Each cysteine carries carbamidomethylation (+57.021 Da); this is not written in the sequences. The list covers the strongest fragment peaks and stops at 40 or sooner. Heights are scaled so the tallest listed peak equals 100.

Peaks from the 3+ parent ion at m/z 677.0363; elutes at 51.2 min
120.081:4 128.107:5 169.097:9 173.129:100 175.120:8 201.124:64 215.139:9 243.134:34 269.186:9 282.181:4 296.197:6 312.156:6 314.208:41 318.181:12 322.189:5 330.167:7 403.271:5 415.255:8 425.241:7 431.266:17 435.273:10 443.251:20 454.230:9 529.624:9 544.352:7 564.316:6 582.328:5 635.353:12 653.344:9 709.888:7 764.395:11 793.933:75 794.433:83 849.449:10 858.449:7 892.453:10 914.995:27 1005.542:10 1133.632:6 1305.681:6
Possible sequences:
  SILEPALGDKLQEAELFR	secure, 99%
Formula: C91H149N23O29
Mass error: -1.0 ppm
Intensity explained: 91%
Cleavages seen: 14 of 17
Protein: Protein FAM161B (FAM161B, Q96MY7)
Neutral mass: 2028.087 Da
Residues the ladder does not order: S1-I2, P5-A6, G8-D9
Peak annotations: 173.129 [a2], 794.433 [y14²⁺+i], 793.933 [y14²⁺], 201.124 [b2], 314.208 [b3], 243.134 [int LE], 914.995 [y16²⁺], 443.251 [b4], 635.353 [y5], 318.181 [y5²⁺], 764.395 [y6], 892.453 [y7], 849.449 [y15-H2O²⁺], 435.273 [y3], 1005.542 [y8], 215.139 [int LE-CO], 454.230 [int PALGD], 169.097 [int PA], 653.344 [y11²⁺], 415.255 [a4], 175.120 [y1], 858.449 [y15²⁺], 709.888 [y12²⁺], 425.241 [b4-H2O], 1133.632 [y9], 296.197 [b3-H2O], 1305.681 [y11], 564.316 [y4], 582.328 [int PALGDK], 322.189 [y2], 120.081 [immonium F], 282.181 [int PAL]

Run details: The sample material stems from Homo sapiens. Proteins were digested with trypsin. Dissociation method: HCD.